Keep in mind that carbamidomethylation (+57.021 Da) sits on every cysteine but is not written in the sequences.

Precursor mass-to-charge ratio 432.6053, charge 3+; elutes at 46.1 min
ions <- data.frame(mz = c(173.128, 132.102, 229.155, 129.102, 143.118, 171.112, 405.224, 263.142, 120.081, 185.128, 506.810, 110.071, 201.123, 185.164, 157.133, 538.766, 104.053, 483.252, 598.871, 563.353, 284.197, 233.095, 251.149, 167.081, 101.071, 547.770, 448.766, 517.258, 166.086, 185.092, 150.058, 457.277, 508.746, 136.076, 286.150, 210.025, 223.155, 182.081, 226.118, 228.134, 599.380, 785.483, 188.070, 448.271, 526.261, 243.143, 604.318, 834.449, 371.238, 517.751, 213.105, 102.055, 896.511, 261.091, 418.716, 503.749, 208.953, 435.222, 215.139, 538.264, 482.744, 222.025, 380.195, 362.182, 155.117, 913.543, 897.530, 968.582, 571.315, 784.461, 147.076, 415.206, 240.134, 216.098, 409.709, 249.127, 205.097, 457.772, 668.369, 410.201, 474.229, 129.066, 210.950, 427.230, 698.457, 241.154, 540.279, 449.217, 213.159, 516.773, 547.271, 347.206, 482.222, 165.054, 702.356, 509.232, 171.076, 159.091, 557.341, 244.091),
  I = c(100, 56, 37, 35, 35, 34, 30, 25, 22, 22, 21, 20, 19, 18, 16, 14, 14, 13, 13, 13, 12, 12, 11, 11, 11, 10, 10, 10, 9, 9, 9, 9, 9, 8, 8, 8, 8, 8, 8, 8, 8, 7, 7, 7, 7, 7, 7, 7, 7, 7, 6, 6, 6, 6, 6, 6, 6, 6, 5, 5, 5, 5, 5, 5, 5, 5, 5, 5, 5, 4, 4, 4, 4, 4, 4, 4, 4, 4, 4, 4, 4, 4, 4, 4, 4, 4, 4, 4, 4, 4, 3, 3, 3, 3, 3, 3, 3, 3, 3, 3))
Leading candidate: VAIVQSVKNKPL
Probability: 0.99
Alternative assignments: none
PTMs: none | Monoisotopic mass: 1294.7973 Da | Precursor error: -2.5 ppm | Protein match: Annexin A6 (ANXA6, P08133) | Protein's organism: Homo sapiens
Interpreted peaks:
y1	132.102
y2	229.155
y6	698.457
y7	785.483
y8	913.543
y8++	457.277
y9++	506.810
y10++	563.353
y11++	598.871
b2	171.112
b3	284.197
y8-NH3	896.511
y8-H2O++	448.271
y8-NH3++	448.766
a2	143.118
internal KNK	371.238
imm Q	101.071

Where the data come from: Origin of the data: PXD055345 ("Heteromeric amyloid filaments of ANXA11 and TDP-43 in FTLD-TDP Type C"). The origin of the sample is Homo sapiens. The sample: material: prefrontal cortex, sarkosyl-insoluble filament extract; clinical group: FTLD-TDP type C; extract: sarkosyl-insoluble, chymotrypsin digest; fraction: 1. The digestion used chymotrypsin. Data were collected with HCD fragmentation on Q Exactive Plus.